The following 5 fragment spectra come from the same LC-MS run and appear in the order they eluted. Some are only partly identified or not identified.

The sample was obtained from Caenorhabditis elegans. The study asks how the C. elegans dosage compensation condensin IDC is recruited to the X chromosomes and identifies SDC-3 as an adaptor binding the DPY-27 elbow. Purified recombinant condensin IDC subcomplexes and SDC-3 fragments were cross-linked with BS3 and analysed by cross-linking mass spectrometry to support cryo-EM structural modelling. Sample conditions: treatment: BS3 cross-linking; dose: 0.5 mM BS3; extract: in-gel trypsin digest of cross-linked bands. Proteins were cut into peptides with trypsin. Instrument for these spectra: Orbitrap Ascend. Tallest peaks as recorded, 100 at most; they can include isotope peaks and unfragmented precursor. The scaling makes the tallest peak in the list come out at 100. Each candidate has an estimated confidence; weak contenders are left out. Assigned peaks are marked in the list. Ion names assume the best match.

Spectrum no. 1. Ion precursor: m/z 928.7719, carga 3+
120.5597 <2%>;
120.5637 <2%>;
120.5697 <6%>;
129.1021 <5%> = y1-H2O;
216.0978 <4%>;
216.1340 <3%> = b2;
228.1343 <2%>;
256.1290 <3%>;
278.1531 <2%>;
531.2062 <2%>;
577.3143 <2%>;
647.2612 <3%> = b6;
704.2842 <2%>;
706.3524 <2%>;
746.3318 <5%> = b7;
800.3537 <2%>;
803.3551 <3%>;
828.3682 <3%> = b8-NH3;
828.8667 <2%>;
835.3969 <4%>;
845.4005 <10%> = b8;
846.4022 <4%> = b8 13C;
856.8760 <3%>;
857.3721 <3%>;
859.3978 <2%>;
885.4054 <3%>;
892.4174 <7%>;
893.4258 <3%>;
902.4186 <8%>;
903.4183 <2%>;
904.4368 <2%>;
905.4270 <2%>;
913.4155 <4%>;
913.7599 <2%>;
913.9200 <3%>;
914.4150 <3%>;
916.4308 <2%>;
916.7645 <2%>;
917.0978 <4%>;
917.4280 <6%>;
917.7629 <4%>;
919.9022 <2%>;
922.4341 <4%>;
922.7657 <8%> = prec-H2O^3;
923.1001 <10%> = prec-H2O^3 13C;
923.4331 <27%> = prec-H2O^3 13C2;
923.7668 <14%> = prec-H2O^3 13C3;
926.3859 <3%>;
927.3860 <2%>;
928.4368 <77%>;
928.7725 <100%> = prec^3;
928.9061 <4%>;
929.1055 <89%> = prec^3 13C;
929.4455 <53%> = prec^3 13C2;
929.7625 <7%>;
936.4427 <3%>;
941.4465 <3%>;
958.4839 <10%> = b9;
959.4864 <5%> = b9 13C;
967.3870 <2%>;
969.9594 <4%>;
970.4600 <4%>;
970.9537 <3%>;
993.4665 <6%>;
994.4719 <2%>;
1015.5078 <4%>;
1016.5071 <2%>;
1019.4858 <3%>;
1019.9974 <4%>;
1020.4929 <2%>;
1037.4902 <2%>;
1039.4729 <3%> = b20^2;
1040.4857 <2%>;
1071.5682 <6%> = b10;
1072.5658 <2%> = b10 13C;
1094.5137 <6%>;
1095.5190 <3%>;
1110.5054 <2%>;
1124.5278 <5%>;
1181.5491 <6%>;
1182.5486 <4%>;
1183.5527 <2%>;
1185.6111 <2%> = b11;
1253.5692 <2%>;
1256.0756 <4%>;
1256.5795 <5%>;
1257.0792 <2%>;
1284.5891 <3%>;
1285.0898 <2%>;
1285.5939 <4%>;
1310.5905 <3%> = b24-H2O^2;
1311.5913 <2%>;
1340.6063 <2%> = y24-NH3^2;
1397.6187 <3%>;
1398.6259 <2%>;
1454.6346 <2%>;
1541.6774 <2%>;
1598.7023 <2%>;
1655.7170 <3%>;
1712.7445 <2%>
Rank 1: SKDSNDVVILNSNSESTTGEENK[Acetyl]M[Oxidation]K, probability 0.25

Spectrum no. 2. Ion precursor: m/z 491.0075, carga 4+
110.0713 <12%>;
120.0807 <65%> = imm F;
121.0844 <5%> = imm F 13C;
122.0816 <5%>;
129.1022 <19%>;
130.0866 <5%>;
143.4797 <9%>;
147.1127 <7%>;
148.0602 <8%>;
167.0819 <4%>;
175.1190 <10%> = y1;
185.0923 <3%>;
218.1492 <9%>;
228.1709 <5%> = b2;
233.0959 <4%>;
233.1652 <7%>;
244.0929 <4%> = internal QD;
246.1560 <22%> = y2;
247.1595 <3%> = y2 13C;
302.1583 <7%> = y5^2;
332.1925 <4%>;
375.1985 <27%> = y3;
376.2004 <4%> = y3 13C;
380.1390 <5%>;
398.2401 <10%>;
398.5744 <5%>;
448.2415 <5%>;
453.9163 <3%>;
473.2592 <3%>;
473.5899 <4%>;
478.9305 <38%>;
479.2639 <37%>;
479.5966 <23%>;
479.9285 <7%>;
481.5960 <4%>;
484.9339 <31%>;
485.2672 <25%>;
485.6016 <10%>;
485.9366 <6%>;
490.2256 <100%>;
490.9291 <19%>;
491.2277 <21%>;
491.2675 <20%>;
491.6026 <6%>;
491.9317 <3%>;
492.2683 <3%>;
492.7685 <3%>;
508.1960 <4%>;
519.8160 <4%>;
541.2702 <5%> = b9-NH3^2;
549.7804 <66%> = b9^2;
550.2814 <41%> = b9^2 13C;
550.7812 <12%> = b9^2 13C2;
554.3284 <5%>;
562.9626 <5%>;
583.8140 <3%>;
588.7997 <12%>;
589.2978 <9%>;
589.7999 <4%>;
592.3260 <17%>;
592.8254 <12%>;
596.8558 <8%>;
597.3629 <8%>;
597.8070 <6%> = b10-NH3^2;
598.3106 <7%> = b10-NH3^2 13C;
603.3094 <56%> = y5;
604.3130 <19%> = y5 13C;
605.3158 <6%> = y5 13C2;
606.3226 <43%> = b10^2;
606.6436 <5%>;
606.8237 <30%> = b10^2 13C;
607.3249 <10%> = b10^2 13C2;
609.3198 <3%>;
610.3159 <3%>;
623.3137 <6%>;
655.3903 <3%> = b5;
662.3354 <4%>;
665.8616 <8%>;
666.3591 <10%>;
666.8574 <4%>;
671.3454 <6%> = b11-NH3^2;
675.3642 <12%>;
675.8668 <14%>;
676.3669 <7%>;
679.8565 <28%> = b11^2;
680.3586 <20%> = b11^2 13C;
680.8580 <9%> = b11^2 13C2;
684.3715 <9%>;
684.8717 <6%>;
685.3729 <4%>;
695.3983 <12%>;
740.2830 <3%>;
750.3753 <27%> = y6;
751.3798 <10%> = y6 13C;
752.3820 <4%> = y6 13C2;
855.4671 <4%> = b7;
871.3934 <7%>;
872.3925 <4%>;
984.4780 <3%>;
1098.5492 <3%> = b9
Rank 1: VKNQK[Carbamidomethyl]AEQDLFIDEAR, probability 0.55; else [Carbamidomethyl]-VKNQKAEQDLFIDEAR, probability 0.10; else VK[Carbamidomethyl]NQKAEQDLFIDEAR, probability 0.05

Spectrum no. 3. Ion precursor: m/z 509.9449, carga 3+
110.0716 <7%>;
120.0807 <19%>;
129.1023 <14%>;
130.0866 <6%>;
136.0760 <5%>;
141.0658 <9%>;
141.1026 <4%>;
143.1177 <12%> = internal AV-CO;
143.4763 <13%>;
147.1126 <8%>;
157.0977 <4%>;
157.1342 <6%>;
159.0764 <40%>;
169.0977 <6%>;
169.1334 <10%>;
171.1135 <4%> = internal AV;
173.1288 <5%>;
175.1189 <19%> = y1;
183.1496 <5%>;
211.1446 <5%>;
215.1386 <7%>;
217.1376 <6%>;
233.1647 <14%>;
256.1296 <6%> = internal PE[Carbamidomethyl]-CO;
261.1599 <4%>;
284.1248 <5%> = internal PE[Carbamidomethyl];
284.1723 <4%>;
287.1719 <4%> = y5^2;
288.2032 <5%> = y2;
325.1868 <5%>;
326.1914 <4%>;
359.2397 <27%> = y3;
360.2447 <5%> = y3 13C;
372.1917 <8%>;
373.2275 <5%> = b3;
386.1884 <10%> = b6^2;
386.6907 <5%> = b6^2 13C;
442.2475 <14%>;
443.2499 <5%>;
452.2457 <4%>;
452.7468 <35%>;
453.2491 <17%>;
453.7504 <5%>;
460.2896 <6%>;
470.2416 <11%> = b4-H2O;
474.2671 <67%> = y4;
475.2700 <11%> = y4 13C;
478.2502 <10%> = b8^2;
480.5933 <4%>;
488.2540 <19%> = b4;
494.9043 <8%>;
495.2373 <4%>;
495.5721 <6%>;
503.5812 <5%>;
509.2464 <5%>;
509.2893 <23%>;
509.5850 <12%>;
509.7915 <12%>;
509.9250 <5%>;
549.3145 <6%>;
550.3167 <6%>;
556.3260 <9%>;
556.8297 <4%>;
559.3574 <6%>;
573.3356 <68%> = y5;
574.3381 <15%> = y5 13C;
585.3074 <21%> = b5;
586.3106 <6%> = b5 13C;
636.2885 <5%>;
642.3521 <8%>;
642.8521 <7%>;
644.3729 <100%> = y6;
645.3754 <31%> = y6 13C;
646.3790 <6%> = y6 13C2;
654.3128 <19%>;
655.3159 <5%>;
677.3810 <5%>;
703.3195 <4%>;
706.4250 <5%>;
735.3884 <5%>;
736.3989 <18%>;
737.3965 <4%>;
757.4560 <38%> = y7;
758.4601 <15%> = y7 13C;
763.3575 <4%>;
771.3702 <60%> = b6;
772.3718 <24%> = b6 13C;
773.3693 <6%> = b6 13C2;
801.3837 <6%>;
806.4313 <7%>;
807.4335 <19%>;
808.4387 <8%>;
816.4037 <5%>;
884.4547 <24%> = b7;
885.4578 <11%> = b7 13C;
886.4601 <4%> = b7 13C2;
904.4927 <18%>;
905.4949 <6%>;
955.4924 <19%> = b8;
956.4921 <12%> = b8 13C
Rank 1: KLMDPE[Carbamidomethyl]LAVDALR, probability 0.75

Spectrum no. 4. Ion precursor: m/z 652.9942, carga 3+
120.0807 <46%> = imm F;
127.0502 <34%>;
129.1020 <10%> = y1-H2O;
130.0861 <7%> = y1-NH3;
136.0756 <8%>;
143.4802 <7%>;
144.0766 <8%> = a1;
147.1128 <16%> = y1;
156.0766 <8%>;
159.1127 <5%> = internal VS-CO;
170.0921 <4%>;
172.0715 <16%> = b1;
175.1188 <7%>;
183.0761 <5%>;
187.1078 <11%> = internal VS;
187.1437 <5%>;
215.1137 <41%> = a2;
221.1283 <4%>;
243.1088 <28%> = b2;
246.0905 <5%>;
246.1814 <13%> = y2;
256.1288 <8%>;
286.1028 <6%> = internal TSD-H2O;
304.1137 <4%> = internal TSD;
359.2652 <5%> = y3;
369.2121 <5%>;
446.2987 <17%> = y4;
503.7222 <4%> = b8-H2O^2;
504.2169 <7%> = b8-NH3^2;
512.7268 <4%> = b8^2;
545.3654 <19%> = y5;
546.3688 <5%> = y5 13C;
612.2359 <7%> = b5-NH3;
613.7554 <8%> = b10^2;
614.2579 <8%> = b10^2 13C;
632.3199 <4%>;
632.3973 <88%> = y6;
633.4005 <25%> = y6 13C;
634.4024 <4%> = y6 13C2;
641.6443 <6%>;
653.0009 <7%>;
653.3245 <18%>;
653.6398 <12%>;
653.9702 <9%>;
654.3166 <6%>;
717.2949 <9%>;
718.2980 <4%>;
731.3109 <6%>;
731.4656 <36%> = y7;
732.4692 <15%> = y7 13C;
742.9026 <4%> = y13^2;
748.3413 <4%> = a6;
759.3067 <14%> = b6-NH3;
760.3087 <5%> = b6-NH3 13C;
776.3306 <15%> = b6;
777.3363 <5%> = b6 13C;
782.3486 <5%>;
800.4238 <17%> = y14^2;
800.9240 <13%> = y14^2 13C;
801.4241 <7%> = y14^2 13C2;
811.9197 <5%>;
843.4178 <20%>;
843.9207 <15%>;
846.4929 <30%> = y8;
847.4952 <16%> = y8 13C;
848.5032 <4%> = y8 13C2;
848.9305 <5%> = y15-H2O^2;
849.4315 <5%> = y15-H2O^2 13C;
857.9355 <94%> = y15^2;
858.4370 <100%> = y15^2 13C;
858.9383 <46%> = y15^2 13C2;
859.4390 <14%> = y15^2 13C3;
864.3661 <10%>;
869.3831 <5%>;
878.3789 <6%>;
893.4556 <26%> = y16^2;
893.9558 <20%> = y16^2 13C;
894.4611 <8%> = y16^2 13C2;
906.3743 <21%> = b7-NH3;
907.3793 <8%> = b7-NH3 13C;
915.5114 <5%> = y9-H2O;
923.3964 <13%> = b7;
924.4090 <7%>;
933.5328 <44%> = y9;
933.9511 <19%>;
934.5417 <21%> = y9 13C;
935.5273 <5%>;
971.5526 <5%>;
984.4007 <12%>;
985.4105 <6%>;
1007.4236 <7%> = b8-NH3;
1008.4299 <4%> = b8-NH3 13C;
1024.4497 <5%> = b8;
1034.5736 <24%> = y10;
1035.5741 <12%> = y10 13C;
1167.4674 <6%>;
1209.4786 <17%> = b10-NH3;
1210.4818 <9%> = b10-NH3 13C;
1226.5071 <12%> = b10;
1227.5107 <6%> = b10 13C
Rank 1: [Carbamidomethyl]-NADDRFFTSDVSVSLVK, probability 0.85

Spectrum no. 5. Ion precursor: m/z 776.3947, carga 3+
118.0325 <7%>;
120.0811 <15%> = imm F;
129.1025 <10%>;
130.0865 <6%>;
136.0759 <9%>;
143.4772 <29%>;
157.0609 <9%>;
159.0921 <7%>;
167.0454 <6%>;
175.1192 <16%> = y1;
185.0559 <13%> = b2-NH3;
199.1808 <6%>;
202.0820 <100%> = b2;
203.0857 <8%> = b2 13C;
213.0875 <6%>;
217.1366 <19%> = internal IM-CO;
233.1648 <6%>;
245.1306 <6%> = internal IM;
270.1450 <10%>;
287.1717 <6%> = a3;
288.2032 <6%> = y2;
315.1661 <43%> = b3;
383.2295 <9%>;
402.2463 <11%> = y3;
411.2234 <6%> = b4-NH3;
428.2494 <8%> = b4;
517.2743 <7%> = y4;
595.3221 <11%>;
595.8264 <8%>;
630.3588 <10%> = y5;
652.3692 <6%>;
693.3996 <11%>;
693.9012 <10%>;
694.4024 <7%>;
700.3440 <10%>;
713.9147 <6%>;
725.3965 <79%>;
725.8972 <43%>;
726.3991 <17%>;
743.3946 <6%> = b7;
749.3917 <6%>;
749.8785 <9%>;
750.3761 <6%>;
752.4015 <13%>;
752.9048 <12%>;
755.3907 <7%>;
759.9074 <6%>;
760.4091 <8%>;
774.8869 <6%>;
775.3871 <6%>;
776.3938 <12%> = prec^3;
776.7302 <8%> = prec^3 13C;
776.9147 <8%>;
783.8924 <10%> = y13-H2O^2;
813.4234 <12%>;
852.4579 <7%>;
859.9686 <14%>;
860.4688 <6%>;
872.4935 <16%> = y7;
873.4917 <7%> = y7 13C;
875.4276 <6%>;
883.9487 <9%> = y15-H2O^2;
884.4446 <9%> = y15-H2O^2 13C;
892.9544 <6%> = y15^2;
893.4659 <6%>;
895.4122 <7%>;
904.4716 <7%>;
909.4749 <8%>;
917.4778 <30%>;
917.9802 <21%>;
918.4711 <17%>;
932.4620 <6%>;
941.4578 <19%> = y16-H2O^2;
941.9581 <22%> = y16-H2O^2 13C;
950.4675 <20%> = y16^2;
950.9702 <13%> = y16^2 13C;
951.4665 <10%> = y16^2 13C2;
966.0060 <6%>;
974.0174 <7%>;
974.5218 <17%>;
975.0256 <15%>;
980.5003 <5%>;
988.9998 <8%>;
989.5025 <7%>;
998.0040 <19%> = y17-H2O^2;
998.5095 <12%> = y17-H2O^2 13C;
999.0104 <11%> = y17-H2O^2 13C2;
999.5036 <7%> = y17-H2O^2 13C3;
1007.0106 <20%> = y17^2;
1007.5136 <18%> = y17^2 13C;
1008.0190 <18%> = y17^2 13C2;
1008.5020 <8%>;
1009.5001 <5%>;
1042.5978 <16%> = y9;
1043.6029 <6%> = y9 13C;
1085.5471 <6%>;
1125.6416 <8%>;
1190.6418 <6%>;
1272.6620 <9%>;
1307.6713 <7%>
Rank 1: SNILDSIC[Trioxidation]FIMGINKLDNIR, probability 0.80